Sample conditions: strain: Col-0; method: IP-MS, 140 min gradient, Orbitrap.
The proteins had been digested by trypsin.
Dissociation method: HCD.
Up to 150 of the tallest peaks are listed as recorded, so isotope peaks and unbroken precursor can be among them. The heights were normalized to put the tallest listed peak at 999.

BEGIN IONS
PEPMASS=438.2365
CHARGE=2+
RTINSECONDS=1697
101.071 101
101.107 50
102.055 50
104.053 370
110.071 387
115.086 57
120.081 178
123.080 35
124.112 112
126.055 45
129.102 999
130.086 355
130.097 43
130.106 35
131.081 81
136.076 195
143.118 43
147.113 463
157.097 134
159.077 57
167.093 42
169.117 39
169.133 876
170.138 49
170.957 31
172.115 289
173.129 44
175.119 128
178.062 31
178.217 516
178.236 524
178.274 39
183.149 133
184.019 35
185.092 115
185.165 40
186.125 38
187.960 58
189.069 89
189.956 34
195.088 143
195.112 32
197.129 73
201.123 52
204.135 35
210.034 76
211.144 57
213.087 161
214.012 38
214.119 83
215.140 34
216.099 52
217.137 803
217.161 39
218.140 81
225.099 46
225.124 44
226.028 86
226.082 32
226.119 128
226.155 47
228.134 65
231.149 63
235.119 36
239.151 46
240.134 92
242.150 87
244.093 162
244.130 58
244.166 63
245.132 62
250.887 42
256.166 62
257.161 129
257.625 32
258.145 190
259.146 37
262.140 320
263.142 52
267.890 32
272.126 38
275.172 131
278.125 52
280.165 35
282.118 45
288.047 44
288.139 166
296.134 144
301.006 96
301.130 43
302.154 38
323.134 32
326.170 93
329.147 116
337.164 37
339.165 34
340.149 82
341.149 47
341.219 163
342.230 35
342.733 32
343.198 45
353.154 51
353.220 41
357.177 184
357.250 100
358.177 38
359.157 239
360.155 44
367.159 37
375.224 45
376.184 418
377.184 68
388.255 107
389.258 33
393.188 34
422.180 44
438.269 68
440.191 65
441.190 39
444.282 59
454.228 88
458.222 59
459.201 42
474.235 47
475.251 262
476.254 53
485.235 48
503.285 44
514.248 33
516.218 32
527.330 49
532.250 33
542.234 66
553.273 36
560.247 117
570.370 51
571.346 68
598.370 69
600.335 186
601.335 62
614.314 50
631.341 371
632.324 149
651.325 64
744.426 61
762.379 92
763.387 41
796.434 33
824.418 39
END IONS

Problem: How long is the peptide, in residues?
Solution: Residues: 8.

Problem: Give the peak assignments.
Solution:
* 147.11 = y1 +K
* 262.14 = y2 +D
* 376.18 = y3 +N
* 475.25 = y4 +V
* 631.34 = y6 +GV
* 762.38 = y7 +M
* 245.13 = b2 +IM
* 302.15 = b3 +G
* 129.10 = y1-H2O
* 130.09 = y1-NH3
* 244.13 = y2-H2O
* 359.16 = y3-NH3
* 458.22 = y4-NH3
* 614.31 = y6-NH3
* 217.14 = a2
* 256.17 = int. GVV
* 288.14 = int. MGV
* 329.15 = int. VND
* 101.11 = imm K
* 104.05 = imm M
* 130.11 = y1-H2O 13C
* 218.14 = a2 13C
* 263.14 = y2 13C
* 377.18 = y3 13C
* 476.25 = y4 13C
* 763.39 = y7 13C

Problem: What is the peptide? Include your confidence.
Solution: IMGVVNDK 0.99
Likely also present: KRIEAIPQIDK (3+, m/z 437.60): y3 375.22, y4 503.29, b4 527.33, b5 598.37, y5 600.34